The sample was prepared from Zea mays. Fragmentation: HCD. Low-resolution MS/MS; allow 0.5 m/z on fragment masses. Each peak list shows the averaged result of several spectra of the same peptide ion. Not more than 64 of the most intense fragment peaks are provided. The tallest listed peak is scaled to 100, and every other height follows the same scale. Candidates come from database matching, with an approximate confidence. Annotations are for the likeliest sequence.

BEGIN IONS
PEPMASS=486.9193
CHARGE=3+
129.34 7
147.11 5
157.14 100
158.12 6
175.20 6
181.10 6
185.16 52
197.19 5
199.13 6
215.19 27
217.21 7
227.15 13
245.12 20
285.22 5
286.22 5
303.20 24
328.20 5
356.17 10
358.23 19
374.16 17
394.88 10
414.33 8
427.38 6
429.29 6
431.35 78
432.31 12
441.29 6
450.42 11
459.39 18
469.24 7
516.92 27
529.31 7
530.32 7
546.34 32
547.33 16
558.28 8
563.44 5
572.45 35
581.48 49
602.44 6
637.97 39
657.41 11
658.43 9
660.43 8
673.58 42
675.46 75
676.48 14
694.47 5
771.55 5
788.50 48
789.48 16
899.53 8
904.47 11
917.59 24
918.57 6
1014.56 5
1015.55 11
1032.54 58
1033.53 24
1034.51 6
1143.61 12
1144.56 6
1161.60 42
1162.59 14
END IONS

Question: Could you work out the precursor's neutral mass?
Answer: Take the m/z, subtract 1.00728, multiply what remains by 3, and you get 1457.736 Da.

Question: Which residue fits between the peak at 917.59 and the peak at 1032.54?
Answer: The gap amounts to 114.95; the matching residue is aspartate (D) at residue mass 115.03.

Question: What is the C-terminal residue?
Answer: Residue: lysine (K).

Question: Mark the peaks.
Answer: 147.11 = y1, 157.14 = a2, 185.16 = b2, 285.22 = y2-H2O, 303.20 = y2, 394.88 = y6++, 414.33 = y3-NH3, 427.38 = b4, 431.35 = y3, 432.31 = y3 13C, 450.42 = y7-H2O++, 459.39 = y7++, 516.92 = y8++, 529.31 = y4-NH3, 546.34 = y4, 547.33 = y4 13C, 572.45 = y9-H2O++, 581.48 = y9++, 637.97 = y10++, 673.58 = y11++, 675.46 = y5, 676.48 = y5 13C, 771.55 = y6-NH3, 788.50 = y6, 789.48 = y6 13C, 899.53 = y7-H2O, 917.59 = y7, 918.57 = y7 13C, 1014.56 = y8-H2O, 1015.55 = y8-NH3, 1032.54 = y8, 1033.53 = y8 13C, 1143.61 = y9-H2O, 1161.60 = y9, 1162.59 = y9 13C

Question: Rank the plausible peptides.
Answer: IAIEDEIEDQRK (prob. 0.99)

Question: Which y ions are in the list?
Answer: y1, y2, y3, y4, y5, y6, y7, y8, y9, y10 and y11.

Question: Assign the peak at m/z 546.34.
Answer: Ion: y4. m/z: 546.34. Corresponds to the last 4 residues (DQRK), charge 1+.

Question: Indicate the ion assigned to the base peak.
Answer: Identity of m/z 157.14: a2 - the first 2 residues (IA), charge 1+, minus CO.

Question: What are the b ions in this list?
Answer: b2 and b4.